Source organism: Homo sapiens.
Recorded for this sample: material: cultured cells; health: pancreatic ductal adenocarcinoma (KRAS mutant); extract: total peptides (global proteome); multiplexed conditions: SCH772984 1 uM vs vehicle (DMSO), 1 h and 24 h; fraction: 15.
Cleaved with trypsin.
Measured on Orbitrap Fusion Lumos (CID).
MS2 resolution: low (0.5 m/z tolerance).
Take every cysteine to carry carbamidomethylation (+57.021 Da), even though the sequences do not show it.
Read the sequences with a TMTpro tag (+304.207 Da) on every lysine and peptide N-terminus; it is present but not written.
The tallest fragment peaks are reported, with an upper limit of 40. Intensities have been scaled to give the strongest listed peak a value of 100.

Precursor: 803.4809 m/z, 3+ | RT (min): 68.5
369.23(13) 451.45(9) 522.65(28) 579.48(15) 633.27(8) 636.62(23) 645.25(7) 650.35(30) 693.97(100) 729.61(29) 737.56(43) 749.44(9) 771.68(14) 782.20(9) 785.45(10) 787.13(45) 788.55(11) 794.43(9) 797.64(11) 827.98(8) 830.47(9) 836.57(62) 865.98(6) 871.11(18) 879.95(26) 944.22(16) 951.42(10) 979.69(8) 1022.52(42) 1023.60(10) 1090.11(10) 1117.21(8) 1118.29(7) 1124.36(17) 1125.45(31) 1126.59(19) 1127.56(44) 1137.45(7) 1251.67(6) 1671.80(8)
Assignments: 451.45 -> y1, 650.35 -> y3, 749.44 -> y4, 951.42 -> y6, 1022.52 -> y7, 1137.45 -> y8, 1251.67 -> y9, 1671.80 -> y13, 737.56 -> b1, 369.23 -> b1^2, 579.48 -> b5^2, 636.62 -> b6^2, 693.97 -> b7^2, 729.61 -> b8^2, 787.13 -> b9^2, 830.47 -> b10^2, 879.95 -> b11^2, 944.22 -> b12^2, 979.69 -> b13^2, 633.27 -> y3-NH3, 871.11 -> b11-H2O^2, 522.65 -> b4^2 or y2, 836.57 -> y5 or y13^2, 797.64 -> p-H2O^3, 1023.60 -> y7+i
Possible peptides:
* KPPLLNN[+0.9840]ADSVQAK [good]
Modifications: deamidation on N7
Chemical formula: C89[13C]21H185N21[15N]6O31
Mass error: -2.0 ppm
Intensity explained: 74%
Cleavages seen: 10 of 13
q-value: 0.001
Source protein: Poly [ADP-ribose] polymerase 1 (PARP1, P09874)
Location: 748-761
Species: Homo sapiens
Observed mass: 2407.421 Da
Order not shown by the fragments: P2-L5